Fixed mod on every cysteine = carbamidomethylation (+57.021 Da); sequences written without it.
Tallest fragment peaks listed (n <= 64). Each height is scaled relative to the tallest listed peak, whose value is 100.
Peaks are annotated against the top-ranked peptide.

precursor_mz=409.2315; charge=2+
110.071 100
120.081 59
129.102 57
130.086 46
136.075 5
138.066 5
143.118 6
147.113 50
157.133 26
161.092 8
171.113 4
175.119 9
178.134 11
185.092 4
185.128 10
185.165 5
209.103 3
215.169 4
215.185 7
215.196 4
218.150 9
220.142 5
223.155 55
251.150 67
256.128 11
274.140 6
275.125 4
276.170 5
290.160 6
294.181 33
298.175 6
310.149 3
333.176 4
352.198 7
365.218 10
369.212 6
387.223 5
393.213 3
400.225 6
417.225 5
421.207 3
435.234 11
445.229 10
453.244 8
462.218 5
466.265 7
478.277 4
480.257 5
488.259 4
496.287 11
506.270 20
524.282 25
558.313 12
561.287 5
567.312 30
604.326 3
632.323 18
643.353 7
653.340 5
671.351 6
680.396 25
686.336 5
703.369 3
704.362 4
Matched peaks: 110.071 imm(H) | 251.150 b2 | 120.081 imm(F) | 129.102 y1-H2O | 223.155 a2 | 147.113 y1 | 130.086 y1-NH3 | 294.181 y2 | 567.312 y5 | 524.282 b5 | 680.396 y6 | 506.270 b5-H2O | 256.128 int(TTA-H2O) | 496.287 a5 | 435.234 b4-H2O | 365.218 y3 | 453.244 b4 | 352.198 b3 | 643.353 a6 | 466.265 y4 | 274.140 int(TTA) | 671.351 b6 | 400.225 precursor-H2O^2 | 653.340 b6-H2O | 387.223 int(LTTA) | 276.170 y2-H2O | 421.207 int(TTAF)
Call: HLTTAFK
Posterior probability: 0.99
Modifications: none; Chemical formula: C38H60N10O10; Theoretical neutral mass: 816.4494 Da; Mass error: -1.1 ppm; Intensity explained: 74%; Cleavages seen: 6 of 6; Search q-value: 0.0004; Precursor neutral mass: 816.448 Da

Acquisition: The sample: organism: microbial mat metagenome (Epsilon- and Gammaproteobacteria); material: filamentous microbial biofilm; setting: shallow-water marine gas vent, about 3 m depth; extract: total protein, Laemmli buffer and urea, in-gel trypsin digest; method: label-free nanoLC-MS/MS, C18, Q Exactive HF, data-dependent acquisition. Peptides were produced with trypsin as the protease.